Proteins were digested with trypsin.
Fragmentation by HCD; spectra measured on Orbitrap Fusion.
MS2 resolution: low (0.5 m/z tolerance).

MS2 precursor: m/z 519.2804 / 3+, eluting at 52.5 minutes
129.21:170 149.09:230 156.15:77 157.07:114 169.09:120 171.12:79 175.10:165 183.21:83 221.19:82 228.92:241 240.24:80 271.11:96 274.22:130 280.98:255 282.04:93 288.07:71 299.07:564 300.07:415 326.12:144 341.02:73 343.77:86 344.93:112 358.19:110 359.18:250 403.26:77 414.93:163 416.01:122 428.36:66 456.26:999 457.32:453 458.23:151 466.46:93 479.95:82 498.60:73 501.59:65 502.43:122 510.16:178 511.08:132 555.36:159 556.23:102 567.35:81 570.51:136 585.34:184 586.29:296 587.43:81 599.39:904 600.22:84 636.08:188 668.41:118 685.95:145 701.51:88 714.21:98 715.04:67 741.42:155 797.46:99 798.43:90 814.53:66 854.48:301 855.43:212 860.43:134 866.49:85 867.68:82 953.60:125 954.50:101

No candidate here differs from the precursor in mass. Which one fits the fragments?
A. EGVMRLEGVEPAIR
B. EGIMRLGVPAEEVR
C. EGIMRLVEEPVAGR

EGVMRLEGVEPAIR, candidate A.

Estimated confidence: 99%
Peak identities: y4+ = 456.26, b11++ = 599.39, y3+ = 359.18, y11++ = 636.08, y5+ = 585.34, y1+ = 175.10, y7+ = 741.42, y10++ = 570.51, y1-H2O+ = 157.07, y13++ = 714.21, y2-NH3+ = 271.11, b6++ = 343.77, y5-H2O+ = 567.35, y2+ = 288.07